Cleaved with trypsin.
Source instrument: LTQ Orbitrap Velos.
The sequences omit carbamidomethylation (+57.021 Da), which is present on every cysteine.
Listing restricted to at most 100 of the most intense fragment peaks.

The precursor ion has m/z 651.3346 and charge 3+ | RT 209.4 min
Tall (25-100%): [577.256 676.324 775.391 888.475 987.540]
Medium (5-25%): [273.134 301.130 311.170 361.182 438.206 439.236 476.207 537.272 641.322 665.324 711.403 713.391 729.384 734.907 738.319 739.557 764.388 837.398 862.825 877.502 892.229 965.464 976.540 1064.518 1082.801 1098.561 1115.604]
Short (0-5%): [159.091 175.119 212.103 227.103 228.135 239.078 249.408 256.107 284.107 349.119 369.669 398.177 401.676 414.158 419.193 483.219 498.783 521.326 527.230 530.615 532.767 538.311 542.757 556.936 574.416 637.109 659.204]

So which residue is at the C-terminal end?
Arginine (R)

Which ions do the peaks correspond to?
888.475 -> y8, 775.391 -> y7, 676.324 -> y6, 987.540 -> y9, 577.256 -> y5, 1115.604 -> y10, 361.182 -> y3, 273.134 -> a2, 738.319 -> b6, 665.324 -> int PEPNVQ, 1098.561 -> y10-NH3, 1064.518 -> b9, 713.391 -> y13++, 837.398 -> b7, 301.130 -> b2, 476.207 -> y4, 311.170 -> int PNV, 527.230 -> b4, 212.103 -> int PN, 175.119 -> y1, 284.107 -> b2-NH3, 227.103 -> int PE, 398.177 -> b3, 159.091 -> imm(W), 228.135 -> int VQ

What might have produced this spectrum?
{"NWPEPNVQVIVVTDGER": "99%"}